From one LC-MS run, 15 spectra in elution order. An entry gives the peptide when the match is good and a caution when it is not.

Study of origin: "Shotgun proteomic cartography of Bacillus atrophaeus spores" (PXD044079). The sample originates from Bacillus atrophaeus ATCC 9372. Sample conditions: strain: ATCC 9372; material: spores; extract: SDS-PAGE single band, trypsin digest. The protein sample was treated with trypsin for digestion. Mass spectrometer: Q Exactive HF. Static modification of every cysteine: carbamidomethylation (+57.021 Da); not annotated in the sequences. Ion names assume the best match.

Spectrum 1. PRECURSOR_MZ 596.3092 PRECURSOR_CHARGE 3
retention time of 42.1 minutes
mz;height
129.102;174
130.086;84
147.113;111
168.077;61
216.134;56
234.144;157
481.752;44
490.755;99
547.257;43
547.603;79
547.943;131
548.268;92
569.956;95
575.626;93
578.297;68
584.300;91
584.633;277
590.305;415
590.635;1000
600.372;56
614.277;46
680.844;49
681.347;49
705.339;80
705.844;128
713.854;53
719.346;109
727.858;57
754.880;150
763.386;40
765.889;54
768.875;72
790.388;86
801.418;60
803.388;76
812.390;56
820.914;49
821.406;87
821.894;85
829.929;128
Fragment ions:
147.113  y1 +K
234.144  y2 +S
600.372  y6
548.268  y10++
680.844  y12++ +HK
765.889  y14++ +GL
801.418  y15++ +A
829.929  y16++ +G
727.858  b14++
820.914  b16++ +VS
129.102  y1-H2O
130.086  y1-NH3
216.134  y2-H2O
821.406  y16-NH3++
168.077  b2-H2O
547.257  b6-NH3
614.277  b12-NH3++
719.346  b14-NH3++
768.875  b15-NH3++
812.390  b16-NH3++
590.305  prec-H2O+++
590.635  prec-NH3+++
681.347  y12++ M+1
Matches:
#1 QGAGLHKDTQIGPLVSK + a calcium ion in place of two protons (+37.947 Da) (site open): high
From protein: Aldehyde dehydrogenase (BATR1942_08325, A0ABM5LXD2)

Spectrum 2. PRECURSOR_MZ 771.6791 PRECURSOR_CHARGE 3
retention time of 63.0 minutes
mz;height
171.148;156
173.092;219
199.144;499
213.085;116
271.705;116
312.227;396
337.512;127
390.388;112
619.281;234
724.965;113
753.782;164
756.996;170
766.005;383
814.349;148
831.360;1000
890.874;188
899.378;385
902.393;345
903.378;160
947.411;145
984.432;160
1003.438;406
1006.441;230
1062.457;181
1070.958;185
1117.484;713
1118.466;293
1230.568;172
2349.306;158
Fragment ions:
899.378  y16++
1006.441  y18++ +TI
1070.958  y19++ +E
173.092  b2 +AT
890.874  y16-NH3++
947.411  y17-NH3++
1062.457  y19-NH3++
766.005  prec-NH3+++
Matches:
#1 ATETISSEAYGQDDVKNTAFK plus a calcium ion in place of two protons (+37.947 Da), site not determined: low

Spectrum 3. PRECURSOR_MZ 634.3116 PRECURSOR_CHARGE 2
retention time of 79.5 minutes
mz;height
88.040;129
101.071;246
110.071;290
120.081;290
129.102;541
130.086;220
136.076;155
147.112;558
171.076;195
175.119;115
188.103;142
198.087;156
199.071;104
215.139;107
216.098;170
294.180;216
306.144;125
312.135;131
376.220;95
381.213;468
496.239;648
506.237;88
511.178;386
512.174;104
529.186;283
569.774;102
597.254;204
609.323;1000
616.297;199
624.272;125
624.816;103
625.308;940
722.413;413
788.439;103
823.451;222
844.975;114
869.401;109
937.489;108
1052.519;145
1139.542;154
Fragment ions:
147.112  y1 +K
294.180  y2 +F
381.213  y3 +S
496.239  y4 +N(deam)
609.323  y5 +I
722.413  y6 +I
823.451  y7 +T
937.489  y8 +N
1052.519  y9 +D
1139.542  y10 +S
216.098  b2 +QS
129.102  y1-H2O
130.086  y1-NH3
198.087  b2-H2O
199.071  b2-NH3
529.186  b5-NH3
869.401  b8-H2O
101.071  a1
188.103  a2
625.308  prec-H2O++
215.139  internal TI
88.040  immonium D
120.081  immonium F
Matches:
#1 QSDNTIIN(deam)SFK: very high
Calculated mass: 1266.6092 Da
Share of listed intensity explained: 74%
From protein: Spore membrane component (BATR1942_09340, A0ABM5LYI6)

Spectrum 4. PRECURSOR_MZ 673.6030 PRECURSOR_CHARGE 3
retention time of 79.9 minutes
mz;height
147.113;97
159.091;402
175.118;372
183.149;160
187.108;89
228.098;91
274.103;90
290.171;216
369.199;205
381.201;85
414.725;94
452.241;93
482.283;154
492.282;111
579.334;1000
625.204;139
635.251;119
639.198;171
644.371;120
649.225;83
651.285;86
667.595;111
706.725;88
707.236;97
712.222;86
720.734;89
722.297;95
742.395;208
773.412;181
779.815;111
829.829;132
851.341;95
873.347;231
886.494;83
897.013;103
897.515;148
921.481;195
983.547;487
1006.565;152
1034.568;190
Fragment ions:
175.118  y1 +R
369.199  y3 +GH
482.283  y4 +L
579.334  y5 +P
290.171  y5++
742.395  y6 +Y
829.829  y13++
873.347  y14++ +S
274.103  b3 +DGT
667.595  prec-H2O+++
Matches:
#1 DGTSTDMIECEYPLGHR plus a potassium ion in place of a proton (+37.956 Da), site not determined: low

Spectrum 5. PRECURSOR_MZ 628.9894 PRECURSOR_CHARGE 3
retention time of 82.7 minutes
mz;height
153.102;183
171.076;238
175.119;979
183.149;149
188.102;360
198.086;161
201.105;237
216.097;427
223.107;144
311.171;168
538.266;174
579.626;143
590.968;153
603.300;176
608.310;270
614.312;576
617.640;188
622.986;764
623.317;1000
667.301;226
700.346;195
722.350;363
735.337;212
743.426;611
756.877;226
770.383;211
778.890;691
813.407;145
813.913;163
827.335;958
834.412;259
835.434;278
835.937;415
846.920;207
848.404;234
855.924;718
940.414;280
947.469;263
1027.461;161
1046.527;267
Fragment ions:
175.119  y1 +R
722.350  y13++
778.890  y14++ +L
835.434  y15++ +I
216.097  b2 +NT
855.924  b16++
770.383  y14-NH3++
198.086  b2-H2O
311.171  b3-H2O
846.920  b16-H2O++
188.102  a2
622.986  prec-H2O+++
623.317  prec-NH3+++
835.937  y15++ M+1
Matches:
#1 NTILIMTSNVGASELKR plus a calcium ion in place of two protons (+37.947 Da), site not determined: low

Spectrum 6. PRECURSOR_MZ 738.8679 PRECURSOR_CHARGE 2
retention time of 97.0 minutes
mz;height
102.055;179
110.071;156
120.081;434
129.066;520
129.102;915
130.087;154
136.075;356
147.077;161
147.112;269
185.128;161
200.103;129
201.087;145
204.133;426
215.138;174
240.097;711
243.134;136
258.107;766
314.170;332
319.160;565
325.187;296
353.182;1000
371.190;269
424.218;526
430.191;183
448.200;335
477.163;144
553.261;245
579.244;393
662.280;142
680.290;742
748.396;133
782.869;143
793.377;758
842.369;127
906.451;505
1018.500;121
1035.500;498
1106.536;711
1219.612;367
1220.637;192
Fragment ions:
147.112  y1 +K
204.133  y2 +G
319.160  y3 +N(deam)
448.200  y4 +E
579.244  y5 +M
680.290  y6 +T
793.377  y7 +I
906.451  y8 +I
1035.500  y9 +E
1106.536  y10 +A
1219.612  y11 +L
258.107  b2 +EQ
371.190  b3 +L
129.102  y1-H2O
130.087  y1-NH3
430.191  y4-H2O
662.280  y6-H2O
240.097  b2-H2O
353.182  b3-H2O
424.218  b4-H2O
553.261  b5-H2O
102.055  a1
185.128  internal LA
201.087  internal AE
215.138  internal IT
243.134  internal EI
314.170  internal LAE
477.163  internal TMEN(deam)
Matches:
#1 EQLAEIITMEN(deam)GK: very high
Calculated mass: 1475.7178 Da
Share of listed intensity explained: 81%
From protein: Malonate-semialdehyde dehydrogenase (iolA, A0ABN3Z6U2)

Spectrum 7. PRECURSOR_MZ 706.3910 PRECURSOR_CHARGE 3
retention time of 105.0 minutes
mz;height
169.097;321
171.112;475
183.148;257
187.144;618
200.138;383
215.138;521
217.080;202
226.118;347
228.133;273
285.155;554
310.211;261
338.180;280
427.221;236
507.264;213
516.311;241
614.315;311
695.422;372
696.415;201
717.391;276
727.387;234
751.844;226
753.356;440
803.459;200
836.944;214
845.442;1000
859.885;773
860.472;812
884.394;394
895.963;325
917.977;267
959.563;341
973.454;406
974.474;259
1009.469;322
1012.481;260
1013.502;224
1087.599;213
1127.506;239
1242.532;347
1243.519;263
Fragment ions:
695.422  y7
917.977  y17++
169.097  b2 +AP
Matches:
#1 APLYDILHNGDLVVAHAGIK at M+1: very low

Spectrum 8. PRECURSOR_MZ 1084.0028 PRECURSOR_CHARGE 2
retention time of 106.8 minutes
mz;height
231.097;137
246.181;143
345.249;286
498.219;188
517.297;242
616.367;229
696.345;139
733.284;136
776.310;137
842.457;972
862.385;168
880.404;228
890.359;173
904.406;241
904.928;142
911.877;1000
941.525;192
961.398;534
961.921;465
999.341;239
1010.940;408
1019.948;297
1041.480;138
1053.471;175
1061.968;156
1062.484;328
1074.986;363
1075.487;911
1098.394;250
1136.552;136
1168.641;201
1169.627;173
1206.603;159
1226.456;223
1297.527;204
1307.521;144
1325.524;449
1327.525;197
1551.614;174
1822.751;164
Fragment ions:
246.181  y2 +VK
345.249  y3 +V
517.297  y5 +GD
616.367  y6 +V
842.457  y8 +PE
941.525  y9 +V
1168.641  y11 +VQ
231.097  b2 +TE
733.284  b6
999.341  b8 +ID(k)
1226.456  b10 +VQ
1325.524  b11 +V
1551.614  b13 +PE
1822.751  b16 +VGD
1307.521  b11-H2O
1074.986  prec-H2O++
1075.487  prec-NH3++
498.219  internal PEVGD
Matches:
#1 TEEMNQIDVQVPEVGDVVK + a potassium ion in place of a proton (+37.956 Da) (site open): high
From protein: 30S ribosomal protein S1 (rpsA, A0ABN3ZBF6)

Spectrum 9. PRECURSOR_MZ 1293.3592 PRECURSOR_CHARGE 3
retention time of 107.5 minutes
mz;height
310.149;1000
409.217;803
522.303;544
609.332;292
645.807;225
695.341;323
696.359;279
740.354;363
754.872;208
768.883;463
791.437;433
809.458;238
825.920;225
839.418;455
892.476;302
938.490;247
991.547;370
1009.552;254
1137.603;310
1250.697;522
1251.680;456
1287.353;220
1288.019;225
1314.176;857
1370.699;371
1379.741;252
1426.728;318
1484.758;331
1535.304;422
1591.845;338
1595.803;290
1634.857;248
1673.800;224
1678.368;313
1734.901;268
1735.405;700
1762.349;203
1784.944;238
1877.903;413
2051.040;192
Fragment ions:
740.354  y6
839.418  y7 +V
938.490  y8 +V
1379.741  y12
1595.803  y14 +TD
1314.176  y24++
1370.699  y25++ +L
1634.857  y30++
1678.368  y31++ +S
1734.901  y32++ +I
310.149  b3 +TAH
409.217  b4 +V
522.303  b5 +I
609.332  b6 +S
696.359  b7 +S
809.458  b8 +L
1009.552  b10 +TV
1137.603  b11 +Q
1250.697  b12 +L
791.437  b8-H2O
892.476  b9-H2O
991.547  b10-H2O
1287.353  prec-NH3+++
1735.405  y32++ M+1
Matches:
#1 TAHVISSLTVQLPHVQDAATLVTDKEALVVYQTNSK at M+1: low
#2 TAHVISSLTVQ(deam)LPHVQDAATLVTDKEALVVYQTNSK: very low
#3 TAHVISSLTVQLPHVQ(deam)DAATLVTDKEALVVYQTNSK: very low
From protein: Lipoprotein (BATR1942_13985, A0ABM5M0W3)

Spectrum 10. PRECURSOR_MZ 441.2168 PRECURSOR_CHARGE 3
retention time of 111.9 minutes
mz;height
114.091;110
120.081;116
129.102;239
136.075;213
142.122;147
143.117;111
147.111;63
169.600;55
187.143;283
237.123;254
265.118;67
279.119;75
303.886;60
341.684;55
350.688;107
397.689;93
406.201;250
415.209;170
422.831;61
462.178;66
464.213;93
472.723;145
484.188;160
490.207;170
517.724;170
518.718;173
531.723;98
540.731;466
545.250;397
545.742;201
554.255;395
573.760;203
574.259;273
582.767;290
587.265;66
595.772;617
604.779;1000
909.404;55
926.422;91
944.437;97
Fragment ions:
147.111  y1 +K
415.209  y7++
944.437  y8 +D
472.723  y8++
554.255  y9++ +Y
604.779  y10++ +T
129.102  y1-H2O
406.201  y7-H2O++
926.422  y8-H2O
464.213  y8-NH3++
545.250  y9-H2O++
545.742  y9-NH3++
595.772  y10-H2O++
187.143  a2
237.123  internal TY-CO
265.118  internal TY
120.081  immonium F
136.075  immonium Y
Matches:
#1 ITYDEALAFLK with a calcium ion in place of two protons (+37.947 Da) (unlocalised): high
From protein: Asparagine--tRNA ligase (asnC, A0ABN3Z9H5)

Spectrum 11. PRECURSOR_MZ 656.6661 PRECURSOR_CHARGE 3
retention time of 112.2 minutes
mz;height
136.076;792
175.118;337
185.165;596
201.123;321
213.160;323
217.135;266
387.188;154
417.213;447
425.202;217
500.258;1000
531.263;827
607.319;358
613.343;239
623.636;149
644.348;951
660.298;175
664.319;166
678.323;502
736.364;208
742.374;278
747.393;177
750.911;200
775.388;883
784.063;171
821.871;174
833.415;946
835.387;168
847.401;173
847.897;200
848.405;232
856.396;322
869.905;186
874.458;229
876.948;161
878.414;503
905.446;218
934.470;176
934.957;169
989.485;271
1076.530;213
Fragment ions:
175.118  y1 +R
500.258  y4 +PNN
613.343  y5 +I
742.374  y6 +E
905.446  y7 +Y
821.871  y13++
878.414  y14++ +L
934.957  y15++ +L
213.160  b2 +VL
989.485  y8-NH3
869.905  y14-NH3++
185.165  a2
136.076  immonium Y
Matches:
#1 VLLDQLELTYEIPNNR with a potassium ion in place of a proton (+37.956 Da) (unlocalised): high
From protein: Glucose-6-phosphate 1-dehydrogenase (zwf, A0ABN3ZDJ3)

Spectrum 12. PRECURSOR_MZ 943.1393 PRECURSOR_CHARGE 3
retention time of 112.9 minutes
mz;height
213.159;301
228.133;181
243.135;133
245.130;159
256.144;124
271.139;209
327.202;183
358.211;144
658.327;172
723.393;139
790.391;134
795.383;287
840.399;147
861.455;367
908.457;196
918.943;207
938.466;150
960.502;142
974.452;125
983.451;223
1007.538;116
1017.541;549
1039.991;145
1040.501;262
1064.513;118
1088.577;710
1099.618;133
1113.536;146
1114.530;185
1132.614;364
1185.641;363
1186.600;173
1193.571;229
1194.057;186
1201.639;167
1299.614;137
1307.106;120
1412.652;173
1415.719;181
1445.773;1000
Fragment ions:
658.327  y6
795.383  y7 +H
908.457  y8 +I
1007.538  y9 +V
918.943  y17++
983.451  y18++ +E
1039.991  y19++ +I
1113.536  y20++ +F
1193.571  y21++ +C
1307.106  y24++ +GGL
213.159  b2 +VL
327.202  b4 +GG
974.452  y18-H2O++
228.133  internal LGG
1040.501  y19++ M+1
Matches:
#1 VLGGLCFIESALNEEGEVIHTSASHR at M+2: high
Calculated mass: 2824.3814 Da
Share of listed intensity explained: 32%
From protein: 2-dehydropantoate 2-reductase (BATR1942_04985, A0ABN3Z831)

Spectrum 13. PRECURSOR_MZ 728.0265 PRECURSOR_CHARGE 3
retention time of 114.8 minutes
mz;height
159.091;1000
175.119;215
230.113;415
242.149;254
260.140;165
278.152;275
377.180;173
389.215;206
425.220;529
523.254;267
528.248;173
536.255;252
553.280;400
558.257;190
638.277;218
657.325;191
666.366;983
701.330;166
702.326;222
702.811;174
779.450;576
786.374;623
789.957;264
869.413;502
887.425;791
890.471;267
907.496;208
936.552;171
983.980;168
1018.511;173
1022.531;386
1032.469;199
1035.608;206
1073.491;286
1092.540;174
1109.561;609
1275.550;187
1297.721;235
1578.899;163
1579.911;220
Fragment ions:
278.152  y2 +MK
425.220  y3 +F
553.280  y4 +Q
666.366  y5 +L
779.450  y6 +I
907.496  y7 +Q
1022.531  y8 +D
1109.561  y9 +S
558.257  b5
657.325  b6 +V
786.374  b7 +E
887.425  b8 +T
1073.491  b9 +W
1275.550  b11 +SD
638.277  b11++
702.326  b12++ +Q
260.140  y2-H2O
536.255  y4-NH3
890.471  y7-NH3
1092.540  y9-NH3
869.413  b8-H2O
528.248  b9-H2O++
242.149  internal QI
389.215  internal LQF
159.091  immonium W
Matches:
#1 TN(deam)GQRVETWSDQILQFMK: moderate
#2 TNGQ(deam)RVETWSDQILQFMK: very low
The fragments leave the site open.
From protein: NfrA (BATR1942_16965, A0ABM5M2L0)

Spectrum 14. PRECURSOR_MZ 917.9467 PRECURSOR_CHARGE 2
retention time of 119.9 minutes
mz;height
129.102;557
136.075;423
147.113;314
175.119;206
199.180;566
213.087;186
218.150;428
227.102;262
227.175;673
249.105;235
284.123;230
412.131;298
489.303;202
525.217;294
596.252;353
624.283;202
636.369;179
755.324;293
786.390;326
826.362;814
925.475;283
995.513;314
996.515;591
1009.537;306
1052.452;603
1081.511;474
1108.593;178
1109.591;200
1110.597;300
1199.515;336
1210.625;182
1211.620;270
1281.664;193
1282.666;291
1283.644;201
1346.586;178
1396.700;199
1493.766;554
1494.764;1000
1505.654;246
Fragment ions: -
Matches: no confident match

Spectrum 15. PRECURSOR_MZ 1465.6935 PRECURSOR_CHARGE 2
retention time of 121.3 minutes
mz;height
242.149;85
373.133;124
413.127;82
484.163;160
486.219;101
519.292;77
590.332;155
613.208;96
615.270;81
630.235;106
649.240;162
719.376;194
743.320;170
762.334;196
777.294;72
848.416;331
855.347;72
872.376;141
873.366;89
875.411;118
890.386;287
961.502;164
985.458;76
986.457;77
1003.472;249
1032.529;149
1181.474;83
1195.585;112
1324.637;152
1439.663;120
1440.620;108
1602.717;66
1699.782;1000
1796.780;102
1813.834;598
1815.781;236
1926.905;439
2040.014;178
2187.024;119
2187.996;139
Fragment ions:
519.292  y4
590.332  y5 +A
719.376  y6 +E
848.416  y7 +E
961.502  y8 +I
1032.529  y9 +A
1195.585  y10 +Y
1324.637  y11 +E
1439.663  y12 +D
1602.717  y13 +Y
1699.782  y14 +P
1813.834  y15 +N
1926.905  y16 +I
2040.014  y17 +I
242.149  b2 +IQ
486.219  b4 +DE
743.320  b7 +GAE
890.386  b8 +F
1003.472  b9 +I
1796.780  y15-NH3
872.376  b8-H2O
873.366  b8-NH3
985.458  b9-H2O
986.457  b9-NH3
373.133  internal QDE
Matches:
#1 IQDEGAEFIINPYDEYAIEEAMQLK at M+1: very high
Calculated mass: 2928.3739 Da
Share of listed intensity explained: 74%
From protein: Electron transfer flavoprotein subunit beta (BATR1942_12025, A0ABM5LZL8)